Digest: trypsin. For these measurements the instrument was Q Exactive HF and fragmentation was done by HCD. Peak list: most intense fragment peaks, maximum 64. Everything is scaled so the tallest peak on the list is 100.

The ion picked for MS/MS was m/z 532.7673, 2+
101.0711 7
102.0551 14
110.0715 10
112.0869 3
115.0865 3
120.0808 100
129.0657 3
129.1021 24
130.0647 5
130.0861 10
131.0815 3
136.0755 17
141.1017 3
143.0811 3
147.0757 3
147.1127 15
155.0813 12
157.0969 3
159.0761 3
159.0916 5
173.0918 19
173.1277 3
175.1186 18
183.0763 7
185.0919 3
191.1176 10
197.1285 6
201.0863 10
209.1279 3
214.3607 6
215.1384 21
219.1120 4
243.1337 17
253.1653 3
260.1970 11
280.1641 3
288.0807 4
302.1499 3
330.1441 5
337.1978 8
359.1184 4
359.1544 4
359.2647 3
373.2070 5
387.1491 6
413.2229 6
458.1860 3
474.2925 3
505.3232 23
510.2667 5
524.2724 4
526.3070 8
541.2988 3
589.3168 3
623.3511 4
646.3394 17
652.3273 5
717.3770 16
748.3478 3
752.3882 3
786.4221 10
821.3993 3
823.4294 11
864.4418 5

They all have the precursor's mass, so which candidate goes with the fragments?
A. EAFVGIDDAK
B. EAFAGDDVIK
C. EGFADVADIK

B - EAFAGDDVIK.

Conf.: almost certain
Peaks accounted for: {"101.0711": "internal AG-CO", "102.0551": "a1", "120.0808": "F immonium", "129.0657": "internal AG", "129.1021": "y1-H2O", "130.0861": "y1-NH3", "147.1127": "y1", "173.0918": "a2", "183.0763": "b2-H2O", "191.1176": "internal AF-CO", "201.0863": "b2", "219.1120": "internal AF", "260.1970": "y2", "288.0807": "internal GDD", "330.1441": "b3-H2O", "359.1184": "internal AGDD", "359.2647": "y3", "387.1491": "internal GDDV", "474.2925": "y4", "589.3168": "y5", "646.3394": "y6", "717.3770": "y7", "864.4418": "y8"}